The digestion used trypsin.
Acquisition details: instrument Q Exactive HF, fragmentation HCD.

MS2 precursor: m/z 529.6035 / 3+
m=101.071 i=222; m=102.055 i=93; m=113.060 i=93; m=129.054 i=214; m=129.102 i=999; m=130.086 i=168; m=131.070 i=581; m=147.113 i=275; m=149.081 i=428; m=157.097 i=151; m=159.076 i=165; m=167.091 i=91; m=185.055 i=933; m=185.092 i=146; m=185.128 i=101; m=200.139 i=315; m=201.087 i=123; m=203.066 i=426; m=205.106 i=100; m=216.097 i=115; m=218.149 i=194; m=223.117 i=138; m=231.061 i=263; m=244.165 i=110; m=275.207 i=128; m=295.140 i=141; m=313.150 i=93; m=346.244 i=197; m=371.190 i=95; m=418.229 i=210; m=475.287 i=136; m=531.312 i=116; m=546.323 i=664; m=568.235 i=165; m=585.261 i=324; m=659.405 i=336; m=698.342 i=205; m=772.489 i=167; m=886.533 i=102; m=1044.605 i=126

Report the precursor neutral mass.
1585.789 Da, from (m/z − 1.00728) × 3.

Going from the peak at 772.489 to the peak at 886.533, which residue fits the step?
Observed difference: 114.044. Matching residue: asparagine (N). Residue mass: 114.043.

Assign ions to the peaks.
147.113 (y1) | 275.207 (y2) | 346.244 (y3) | 475.287 (y4) | 546.323 (y5) | 659.405 (y6) | 772.489 (y7) | 886.533 (y8) | 1044.605 (y10) | 231.061 (b2) | 129.102 (y1-H2O) | 130.086 (y1-NH3) | 203.066 (a2) | 295.140 (int. PSQ-H2O) | 313.150 (int. PSQ) | 585.261 (int. PSQSAN) | 101.071 (immonium Q) | 102.055 (immonium E)

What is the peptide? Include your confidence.
DDPSQSANLLAEAKK
Confidence in the match: secure
Alternative assignments: n/a

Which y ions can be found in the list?
y1, y2, y3, y4, y5, y6, y7, y8 and y10.

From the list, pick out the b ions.
b2.